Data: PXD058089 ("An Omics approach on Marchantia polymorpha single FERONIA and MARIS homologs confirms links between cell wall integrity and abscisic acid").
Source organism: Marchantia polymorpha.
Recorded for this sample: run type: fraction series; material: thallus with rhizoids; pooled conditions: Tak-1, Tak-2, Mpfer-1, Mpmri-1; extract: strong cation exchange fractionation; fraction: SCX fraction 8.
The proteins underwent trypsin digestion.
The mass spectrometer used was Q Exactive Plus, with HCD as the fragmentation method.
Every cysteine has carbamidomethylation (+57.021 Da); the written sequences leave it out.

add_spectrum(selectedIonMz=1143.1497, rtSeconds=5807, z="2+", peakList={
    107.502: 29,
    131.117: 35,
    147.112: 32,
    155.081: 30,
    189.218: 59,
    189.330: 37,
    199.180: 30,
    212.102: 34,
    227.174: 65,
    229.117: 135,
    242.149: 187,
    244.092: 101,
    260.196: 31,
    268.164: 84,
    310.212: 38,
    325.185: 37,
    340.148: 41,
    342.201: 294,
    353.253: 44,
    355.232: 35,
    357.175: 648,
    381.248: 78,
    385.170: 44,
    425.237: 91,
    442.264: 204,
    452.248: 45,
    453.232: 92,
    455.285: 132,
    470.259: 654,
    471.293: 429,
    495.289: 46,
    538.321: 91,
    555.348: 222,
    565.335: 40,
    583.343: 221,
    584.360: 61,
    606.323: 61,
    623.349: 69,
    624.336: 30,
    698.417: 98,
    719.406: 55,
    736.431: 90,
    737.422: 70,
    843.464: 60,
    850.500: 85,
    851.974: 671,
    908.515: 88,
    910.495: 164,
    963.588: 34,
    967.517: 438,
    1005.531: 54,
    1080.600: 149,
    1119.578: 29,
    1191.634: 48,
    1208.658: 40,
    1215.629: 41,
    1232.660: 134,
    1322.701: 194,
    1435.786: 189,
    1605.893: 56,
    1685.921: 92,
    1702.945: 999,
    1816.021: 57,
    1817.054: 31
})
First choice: LQDLLPGIINQLGPDNLPNLK 0.99
Modifications: none
Share of listed intensity explained: 86%
Cleavages seen: 16 of 20
Measured neutral mass: 2284.285 Da
Ions assigned:
| m/z | ion |
|---|---|
| 147.112 | y1 |
| 155.081 | internal-PG |
| 199.180 | internal-LL-28 |
| 212.102 | internal-PN |
| 227.174 | internal-LL |
| 229.117 | internal-DL |
| 242.149 | b2 |
| 244.092 | internal-QD |
| 260.196 | y2 |
| 268.164 | internal-LPG |
| 325.185 | internal-NLP |
| 340.148 | b3-17 |
| 342.201 | internal-DLL |
| 357.175 | b3 |
| 381.248 | internal-LLPG |
| 442.264 | a4 |
| 452.248 | b4-18 |
| 453.232 | b4-17 |
| 470.259 | b4 |
| 471.293 | y4 |
| 495.289 | internal-PGIIN |
| 555.348 | a5 |
| 565.335 | b5-18 |
| 583.343 | b5 |
| 623.349 | internal-PGIINQ |
| 698.417 | y6 |
| 719.406 | b7-18 |
| 737.422 | b7 |
| 843.464 | y16-17^2 |
| 850.500 | b8 |
| 851.974 | y16^2 |
| 908.515 | y17^2 |
| 910.495 | y8 |
| 963.588 | b9 |
| 967.517 | y9 |
| 1080.600 | y10 |
| 1191.634 | y11-17 |
| 1208.658 | y11 |
| 1322.701 | y12 |
| 1435.786 | y13 |
| 1605.893 | y15 |
| 1685.921 | y16-17 |
| 1702.945 | y16 |
| 1816.021 | y17 |